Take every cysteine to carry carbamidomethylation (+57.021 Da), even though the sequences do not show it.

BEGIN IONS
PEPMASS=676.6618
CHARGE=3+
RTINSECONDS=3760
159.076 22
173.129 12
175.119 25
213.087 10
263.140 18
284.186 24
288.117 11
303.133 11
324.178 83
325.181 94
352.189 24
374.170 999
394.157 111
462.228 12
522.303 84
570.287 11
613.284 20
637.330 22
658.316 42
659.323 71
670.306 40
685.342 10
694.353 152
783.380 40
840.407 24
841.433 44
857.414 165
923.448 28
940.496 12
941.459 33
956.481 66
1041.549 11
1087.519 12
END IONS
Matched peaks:
  857.414 y7
  694.353 y6
  522.303 y4
  956.481 y8
  783.380 b8
  670.306 b7
  941.459 b10
  923.448 b10-H2O
  175.119 y1
  840.407 b9
  637.330 y5
  613.284 b6
  1087.519 y9
  288.117 int(ETG)
  213.087 b2
Proposed sequence: DPETGLGIGTMVYGDFSIR [0.99]
Molecular formula: C89H138N22O30S
Source protein: Antifreeze protein (MXAN_5582, Q1D0V2)
Location: 115-133
Residues the ladder does not order: D1-P2, E3-L6, F16-I18

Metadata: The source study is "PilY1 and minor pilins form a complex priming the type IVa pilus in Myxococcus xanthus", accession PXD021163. Species: Myxococcus xanthus DK 1622. Experimental condition: strain: DK1622 derivative. Enzyme used for proteolysis: trypsin. Analysis was carried out on Q Exactive.